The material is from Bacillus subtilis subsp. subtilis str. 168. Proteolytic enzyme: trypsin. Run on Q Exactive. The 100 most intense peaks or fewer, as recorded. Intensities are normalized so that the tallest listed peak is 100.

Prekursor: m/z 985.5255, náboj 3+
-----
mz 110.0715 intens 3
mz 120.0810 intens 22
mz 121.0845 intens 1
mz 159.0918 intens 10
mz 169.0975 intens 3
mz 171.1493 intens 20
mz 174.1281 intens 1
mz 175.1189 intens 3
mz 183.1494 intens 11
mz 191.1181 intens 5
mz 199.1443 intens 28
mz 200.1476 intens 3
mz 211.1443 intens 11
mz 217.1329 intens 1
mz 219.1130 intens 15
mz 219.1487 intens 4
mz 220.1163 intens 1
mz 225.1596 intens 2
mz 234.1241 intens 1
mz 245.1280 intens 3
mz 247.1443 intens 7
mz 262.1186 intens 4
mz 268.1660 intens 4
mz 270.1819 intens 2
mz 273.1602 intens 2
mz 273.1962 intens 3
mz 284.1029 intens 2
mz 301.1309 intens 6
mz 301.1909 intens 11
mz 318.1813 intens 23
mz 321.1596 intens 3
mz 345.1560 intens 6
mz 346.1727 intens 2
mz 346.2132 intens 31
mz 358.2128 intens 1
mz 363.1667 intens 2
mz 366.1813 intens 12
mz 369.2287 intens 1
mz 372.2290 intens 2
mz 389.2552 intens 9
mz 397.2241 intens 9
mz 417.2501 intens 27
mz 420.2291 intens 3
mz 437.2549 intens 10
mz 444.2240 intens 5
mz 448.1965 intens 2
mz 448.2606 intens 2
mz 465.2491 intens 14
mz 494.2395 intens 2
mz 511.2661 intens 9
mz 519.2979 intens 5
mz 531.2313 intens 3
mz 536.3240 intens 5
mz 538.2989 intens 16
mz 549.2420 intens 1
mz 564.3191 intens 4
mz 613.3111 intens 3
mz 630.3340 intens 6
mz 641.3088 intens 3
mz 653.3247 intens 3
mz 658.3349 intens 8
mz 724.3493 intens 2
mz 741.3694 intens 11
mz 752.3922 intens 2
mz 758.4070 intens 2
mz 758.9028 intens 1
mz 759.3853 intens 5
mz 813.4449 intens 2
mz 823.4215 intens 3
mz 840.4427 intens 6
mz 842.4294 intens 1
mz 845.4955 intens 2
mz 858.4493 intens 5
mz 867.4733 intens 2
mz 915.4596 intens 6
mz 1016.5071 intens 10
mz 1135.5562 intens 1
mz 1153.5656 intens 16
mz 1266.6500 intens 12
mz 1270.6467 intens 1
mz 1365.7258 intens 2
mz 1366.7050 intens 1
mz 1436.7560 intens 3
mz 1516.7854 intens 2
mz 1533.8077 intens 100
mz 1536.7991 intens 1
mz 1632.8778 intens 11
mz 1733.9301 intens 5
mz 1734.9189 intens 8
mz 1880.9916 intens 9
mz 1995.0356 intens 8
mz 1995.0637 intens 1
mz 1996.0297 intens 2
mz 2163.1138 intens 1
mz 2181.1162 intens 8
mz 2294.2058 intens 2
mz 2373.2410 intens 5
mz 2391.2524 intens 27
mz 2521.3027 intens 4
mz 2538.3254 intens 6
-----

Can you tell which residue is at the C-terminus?
Arginine, written R.

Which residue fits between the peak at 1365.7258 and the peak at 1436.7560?
The observed gap, 71.0302, agrees with the residue mass of alanine (A), 71.0371.

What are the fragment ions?
175.1189 is y1 +R, 538.2989 is y4 +YLS, 653.3247 is y5 +D, 752.3922 is y6 +V, 915.4596 is y7 +Y, 1016.5071 is y8 +T, 1153.5656 is y9 +H, 1266.6500 is y10 +L, 1365.7258 is y11 +V, 1436.7560 is y12 +A, 1533.8077 is y13 +P, 1632.8778 is y14 +V, 1733.9301 is y15 +T, 867.4733 is y15++, 1880.9916 is y16 +F, 1995.0356 is y17 +N, 2181.1162 is y18 +W, 2294.2058 is y19 +L, 2391.2524 is y20 +P, 2538.3254 is y21 +F, 199.1443 is b2 +VV, 346.2132 is b3 +F, 417.2501 is b4 +A, 564.3191 is b5 +F, 245.1280 is y2-NH3, 358.2128 is y3-NH3, 1135.5562 is y9-H2O, 1516.7854 is y13-NH3, 758.4070 is y13-H2O++, 2163.1138 is y18-H2O, 2373.2410 is y20-H2O, 2521.3027 is y21-NH3, 171.1493 is a2, 389.2552 is a4, 536.3240 is a5, 169.0975 is internal PA, 183.1494 is internal PL-CO, 191.1181 is internal FA-CO, 211.1443 is internal PL, 219.1130 is internal FA, 219.1487 is internal VF-CO, 234.1241 is internal NF-CO, 247.1443 is internal VF, 262.1186 is internal NF, 268.1660 is internal VPA, 301.1309 is internal WN, 318.1813 is internal VFA, 345.1560 is internal NFT-H2O, 363.1667 is internal NFT, 366.1813 is internal FAF, 397.2241 is internal PLW, 448.1965 is internal WNF, 465.2491 is internal VFAF, 511.2661 is internal PLWN, 658.3349 is internal PLWNF, 759.3853 is internal PLWNFT, 110.0715 is Imm-H, 120.0810 is Imm-F, 159.0918 is Imm-W, 121.0845 is Imm-F iso1, 200.1476 is b2 iso1, 220.1163 is internal FA iso1, 758.9028 is y13-H2O++ iso1, 1734.9189 is y15 iso1, 1996.0297 is y17 iso1

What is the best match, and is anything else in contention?
  VVFAFPLWNFTVPAVLHTYVDYLSR, 0.99

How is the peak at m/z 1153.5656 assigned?
m/z 1153.5656 is assigned as y9, that is, the last 9 residues (HTYVDYLSR), charge 1+.

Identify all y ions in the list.
y1, y4, y5, y6, y7, y8, y9, y10, y11, y12, y13, y14, y15, y16, y17, y18, y19, y20 and y21.

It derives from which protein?
FMN-dependent NADH:quinone oxidoreductase 1 (azoR1, O35022), residues 93 to 117.

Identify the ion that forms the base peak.
Assignment for m/z 1533.8077: y13, i.e. the last 13 residues (PAVLHTYVDYLSR), charge 1+.